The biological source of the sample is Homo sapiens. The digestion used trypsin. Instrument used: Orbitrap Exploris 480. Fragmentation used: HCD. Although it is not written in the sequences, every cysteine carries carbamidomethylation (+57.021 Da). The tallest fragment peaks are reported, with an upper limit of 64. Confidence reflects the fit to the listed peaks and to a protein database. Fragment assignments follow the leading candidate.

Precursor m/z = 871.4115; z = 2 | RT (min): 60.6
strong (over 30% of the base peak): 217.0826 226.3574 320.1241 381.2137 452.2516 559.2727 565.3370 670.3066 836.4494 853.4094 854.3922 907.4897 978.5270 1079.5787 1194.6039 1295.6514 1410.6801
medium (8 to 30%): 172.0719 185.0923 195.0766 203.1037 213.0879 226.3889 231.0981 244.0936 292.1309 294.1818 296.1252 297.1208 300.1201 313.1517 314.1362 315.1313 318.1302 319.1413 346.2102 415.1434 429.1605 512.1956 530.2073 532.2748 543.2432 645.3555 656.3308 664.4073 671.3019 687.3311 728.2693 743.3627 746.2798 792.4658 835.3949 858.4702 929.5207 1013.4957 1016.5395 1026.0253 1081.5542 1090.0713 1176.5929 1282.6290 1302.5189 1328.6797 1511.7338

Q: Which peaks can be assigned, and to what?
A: {"1194.60": "y11", "1079.58": "y10", "978.53": "y9", "452.25": "y4", "907.49": "y8", "1295.65": "y12", "381.21": "y3", "565.34": "y5", "1410.68": "y13", "217.08": "int. TD", "213.09": "b2-H2O", "530.21": "b5-H2O", "315.13": "int. ADQ", "314.14": "b3-H2O", "1511.73": "y14", "792.47": "y7", "294.18": "y2", "203.10": "a2", "318.13": "int. TTD", "429.16": "b4-H2O", "664.41": "y6", "231.10": "b2", "300.12": "int. TTD-H2O", "746.28": "b7-H2O", "244.09": "int. DQ", "1176.59": "y11-H2O"}

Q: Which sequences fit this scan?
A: ETTDTDTADQVIASFK - secure